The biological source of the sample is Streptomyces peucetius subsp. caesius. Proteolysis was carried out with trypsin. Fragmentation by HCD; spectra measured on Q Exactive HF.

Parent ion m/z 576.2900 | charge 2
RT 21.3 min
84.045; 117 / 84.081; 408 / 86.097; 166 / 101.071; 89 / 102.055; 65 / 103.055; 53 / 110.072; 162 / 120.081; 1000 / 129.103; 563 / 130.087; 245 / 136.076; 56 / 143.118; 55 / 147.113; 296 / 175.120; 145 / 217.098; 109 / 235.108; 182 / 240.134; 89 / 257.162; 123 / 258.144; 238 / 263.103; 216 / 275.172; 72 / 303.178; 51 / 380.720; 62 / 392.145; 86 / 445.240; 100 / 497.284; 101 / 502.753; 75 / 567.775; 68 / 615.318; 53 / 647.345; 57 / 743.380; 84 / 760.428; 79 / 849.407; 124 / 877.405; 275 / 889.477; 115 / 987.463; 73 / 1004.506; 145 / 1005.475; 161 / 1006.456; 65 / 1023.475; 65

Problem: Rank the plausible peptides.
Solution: FDELRSEQK
ID confidence: firm, 99%
Alternatives: none close

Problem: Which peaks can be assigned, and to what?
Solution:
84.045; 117 imm. E-H2O / 84.081; 408 imm. K-NH3 / 86.097; 166 imm. L/I / 101.071; 89 imm. Q / 102.055; 65 imm. E / 103.055; 53 none / 110.072; 162 none / 120.081; 1000 imm. F / 129.103; 563 y1-H2O / 130.087; 245 y1-NH3 / 136.076; 56 none / 143.118; 55 none / 147.113; 296 y1 / 175.120; 145 none / 217.098; 109 none / 235.108; 182 a2 / 240.134; 89 none / 257.162; 123 y2-H2O / 258.144; 238 y2-NH3 / 263.103; 216 b2 / 275.172; 72 y2 / 303.178; 51 none / 380.720; 62 y6++ / 392.145; 86 b3 / 445.240; 100 y7++ / 497.284; 101 none / 502.753; 75 y8++ / 567.775; 68 precursor-NH3++ / 615.318; 53 none / 647.345; 57 y5 / 743.380; 84 none / 760.428; 79 y6 / 849.407; 124 a7 / 877.405; 275 b7 / 889.477; 115 y7 / 987.463; 73 b8-H2O / 1004.506; 145 y8 / 1005.475; 161 b8 / 1006.456; 65 none / 1023.475; 65 none

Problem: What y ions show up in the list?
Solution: y1, y2, y5, y6, y7 and y8.

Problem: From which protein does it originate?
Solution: Serine--tRNA ligase (serS, A0ABY6I898), residues 45 to 53.

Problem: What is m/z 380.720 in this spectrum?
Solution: That peak, m/z 380.720, is y6++: the last 6 residues (LRSEQK), charge 2+.

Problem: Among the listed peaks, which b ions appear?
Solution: b2, b3, b7 and b8.